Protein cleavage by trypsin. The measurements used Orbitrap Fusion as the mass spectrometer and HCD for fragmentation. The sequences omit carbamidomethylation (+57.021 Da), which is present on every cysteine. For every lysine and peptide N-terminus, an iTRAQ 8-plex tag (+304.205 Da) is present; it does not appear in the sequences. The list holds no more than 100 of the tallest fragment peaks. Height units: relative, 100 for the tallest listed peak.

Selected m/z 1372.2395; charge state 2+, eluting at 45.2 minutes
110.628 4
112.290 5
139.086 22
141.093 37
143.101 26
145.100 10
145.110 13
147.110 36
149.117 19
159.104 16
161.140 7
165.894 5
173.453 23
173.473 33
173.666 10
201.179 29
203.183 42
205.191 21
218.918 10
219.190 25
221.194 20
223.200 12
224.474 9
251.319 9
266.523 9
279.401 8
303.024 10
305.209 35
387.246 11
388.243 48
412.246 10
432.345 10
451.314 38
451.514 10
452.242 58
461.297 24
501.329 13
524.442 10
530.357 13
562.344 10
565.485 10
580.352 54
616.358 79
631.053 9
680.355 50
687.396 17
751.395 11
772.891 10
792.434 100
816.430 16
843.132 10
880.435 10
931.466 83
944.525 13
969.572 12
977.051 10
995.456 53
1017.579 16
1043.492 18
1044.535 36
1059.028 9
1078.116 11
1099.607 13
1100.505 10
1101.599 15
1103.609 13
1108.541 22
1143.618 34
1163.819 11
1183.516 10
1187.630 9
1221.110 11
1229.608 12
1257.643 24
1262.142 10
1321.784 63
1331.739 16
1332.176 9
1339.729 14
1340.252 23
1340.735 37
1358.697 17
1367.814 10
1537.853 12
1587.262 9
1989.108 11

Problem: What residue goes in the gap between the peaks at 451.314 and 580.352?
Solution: Taking the difference yields 129.038, in agreement with glutamate (E), residue mass 129.043.

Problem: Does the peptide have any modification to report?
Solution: Yes, it carries oxidation on M1.

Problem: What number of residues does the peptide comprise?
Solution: Its length is 16 residues.

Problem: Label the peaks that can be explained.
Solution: 451.31 y1 +K; 580.35 y2 +E; 792.43 y4 +PD; 1321.78 y6 +PK; 452.24 b1 +M(+15.99); 680.36 b3 +LD; 751.40 b4 +A; 880.44 b5 +E; 995.46 b6 +D; 1108.54 b7 +I; 562.34 y2-18; 501.33 b2-64; 616.36 b3-64; 687.40 b4-64; 816.43 b5-64; 931.47 b6-64; 1143.62 b8-64; 1358.70 b10-64; 305.21 cleaved tag

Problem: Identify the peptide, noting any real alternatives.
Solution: {"M(+15.99)LDAEDIVNTPKPDEK": "secure, 99%"}